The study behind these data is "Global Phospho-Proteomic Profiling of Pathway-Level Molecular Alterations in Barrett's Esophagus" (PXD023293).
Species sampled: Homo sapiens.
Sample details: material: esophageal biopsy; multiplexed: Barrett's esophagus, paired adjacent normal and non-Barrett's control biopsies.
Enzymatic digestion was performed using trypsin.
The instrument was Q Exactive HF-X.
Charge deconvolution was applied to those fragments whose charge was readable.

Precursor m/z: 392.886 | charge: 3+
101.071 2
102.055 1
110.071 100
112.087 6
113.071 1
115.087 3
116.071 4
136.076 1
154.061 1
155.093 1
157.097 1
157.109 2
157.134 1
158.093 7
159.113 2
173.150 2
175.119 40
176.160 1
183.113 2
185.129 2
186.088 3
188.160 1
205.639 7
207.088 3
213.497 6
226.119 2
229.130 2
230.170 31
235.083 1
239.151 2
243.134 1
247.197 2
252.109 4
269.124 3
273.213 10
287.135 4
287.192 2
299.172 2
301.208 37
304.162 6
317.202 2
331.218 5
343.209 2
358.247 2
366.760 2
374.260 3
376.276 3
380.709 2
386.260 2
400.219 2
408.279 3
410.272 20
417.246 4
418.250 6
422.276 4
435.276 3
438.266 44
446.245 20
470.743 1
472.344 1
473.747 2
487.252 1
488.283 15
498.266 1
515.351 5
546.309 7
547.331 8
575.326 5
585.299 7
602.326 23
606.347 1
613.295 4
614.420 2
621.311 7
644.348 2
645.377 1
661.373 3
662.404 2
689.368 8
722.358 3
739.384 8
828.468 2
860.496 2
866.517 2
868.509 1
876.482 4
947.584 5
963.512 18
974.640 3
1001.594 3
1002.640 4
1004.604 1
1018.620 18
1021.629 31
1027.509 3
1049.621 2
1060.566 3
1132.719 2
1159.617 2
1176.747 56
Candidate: (+229.16)-AHHNALER, secure, 99%
Calculated monoisotopic mass: 1175.6362 Da; Share of listed intensity explained: 57%; Cleavages seen: 7 of 7; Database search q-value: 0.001; Protein's organism: Homo sapiens; Measured neutral mass: 1175.636 Da; Order taken from the database: none
Peak annotations:
m/z 175.119: y1
m/z 304.162: y2
m/z 417.246: y3
m/z 488.283: y4
m/z 602.326: y5
m/z 739.384: y6
m/z 301.208: b1
m/z 438.266: b2
m/z 575.326: b3
m/z 689.368: b4
m/z 380.709: b5^2
m/z 157.109: y1-H2O
m/z 158.093: y1-NH3
m/z 287.135: y2-NH3
m/z 400.219: y3-NH3
m/z 585.299: y5-NH3
m/z 722.358: y6-NH3
m/z 273.213: a1
m/z 410.272: a2
m/z 547.331: a3
m/z 661.373: a4
m/z 157.134: internal-AL-CO
m/z 185.129: internal-AL
m/z 186.088: internal-NA
m/z 243.134: internal-LE
m/z 252.109: internal-HN
m/z 299.172: internal-NAL
m/z 102.055: imm E
m/z 110.071: imm H
m/z 112.087: imm R-NH3
m/z 230.170: cleaved tag